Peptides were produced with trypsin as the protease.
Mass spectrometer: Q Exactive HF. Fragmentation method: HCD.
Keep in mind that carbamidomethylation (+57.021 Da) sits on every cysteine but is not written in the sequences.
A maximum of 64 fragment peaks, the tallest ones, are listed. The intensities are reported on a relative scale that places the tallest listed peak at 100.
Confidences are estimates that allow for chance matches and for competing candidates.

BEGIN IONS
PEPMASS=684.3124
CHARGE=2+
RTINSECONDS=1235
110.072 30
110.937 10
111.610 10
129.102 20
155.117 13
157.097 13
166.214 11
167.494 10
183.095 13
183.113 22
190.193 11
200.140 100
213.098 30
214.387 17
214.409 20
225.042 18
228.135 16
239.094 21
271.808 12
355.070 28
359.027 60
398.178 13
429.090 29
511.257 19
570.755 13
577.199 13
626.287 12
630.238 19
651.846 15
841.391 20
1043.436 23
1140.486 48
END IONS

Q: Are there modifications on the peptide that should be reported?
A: No reportable modification.

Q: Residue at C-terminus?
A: Glycine, G.

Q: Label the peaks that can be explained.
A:
* 213.098 = y2
* 398.178 = y4
* 511.257 = y5
* 626.287 = y6
* 841.391 = y8
* 1043.436 = y10
* 1140.486 = y11
* 570.755 = y11 2+
* 228.135 = b2
* 200.140 = a2
* 630.238 = internal-PSDSQD
* 110.072 = H immonium

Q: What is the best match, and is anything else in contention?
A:
  NLPSDSQDLGQHG	very strong